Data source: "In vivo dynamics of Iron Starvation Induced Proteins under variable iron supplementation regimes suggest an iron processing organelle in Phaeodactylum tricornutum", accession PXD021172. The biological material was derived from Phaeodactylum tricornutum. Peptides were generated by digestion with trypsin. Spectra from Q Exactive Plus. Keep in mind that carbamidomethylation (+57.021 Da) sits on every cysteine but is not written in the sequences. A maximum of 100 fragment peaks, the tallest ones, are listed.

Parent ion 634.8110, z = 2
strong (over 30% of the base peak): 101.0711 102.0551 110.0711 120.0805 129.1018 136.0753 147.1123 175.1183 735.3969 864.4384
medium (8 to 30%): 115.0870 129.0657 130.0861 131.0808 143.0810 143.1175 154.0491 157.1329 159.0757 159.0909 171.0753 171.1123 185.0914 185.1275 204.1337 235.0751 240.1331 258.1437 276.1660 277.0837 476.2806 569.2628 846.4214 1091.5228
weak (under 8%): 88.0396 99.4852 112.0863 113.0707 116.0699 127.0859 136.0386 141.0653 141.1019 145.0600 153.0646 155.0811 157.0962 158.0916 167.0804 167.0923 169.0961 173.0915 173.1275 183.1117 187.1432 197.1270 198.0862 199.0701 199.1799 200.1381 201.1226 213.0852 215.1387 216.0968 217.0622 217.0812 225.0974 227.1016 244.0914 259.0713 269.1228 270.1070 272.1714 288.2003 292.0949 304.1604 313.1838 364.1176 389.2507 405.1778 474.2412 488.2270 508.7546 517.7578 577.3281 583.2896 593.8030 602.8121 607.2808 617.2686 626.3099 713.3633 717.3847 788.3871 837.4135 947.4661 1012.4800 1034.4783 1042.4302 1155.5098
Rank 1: LGSM[Oxidation]ETGTSLTR
Est. probability: 0.99
Other possibilities: n/a
Mods: oxidation on M4; Chemical formula: C50H89N15O21S; Error: -0.3 ppm; Matched intensity: 35%; Bond coverage: 9 of 11; Protein's organism: Phaeodactylum tricornutum; Neutral mass: 1267.607 Da; Order taken from the database: L1-G2, T6-G7
What each peak is: imm. E 102.0551, imm. R-NH3 112.0863, a2 143.1175, y1-NH3 158.0916, b2 171.1123, y1 175.1183, b3-H2O 240.1331, b3 258.1437, y2 276.1660, internal GSM[Oxidation] 292.0949, internal SM[Oxidation]E 364.1176, y3 389.2507, b4 405.1778, y4 476.2806, y11-H2O++ 569.2628, y5 577.3281, parent-CH4SO++ 602.8121, y7-H2O 717.3847, y7 735.3969, y8-H2O 846.4214, y8 864.4384, y11-CH4SO 1091.5228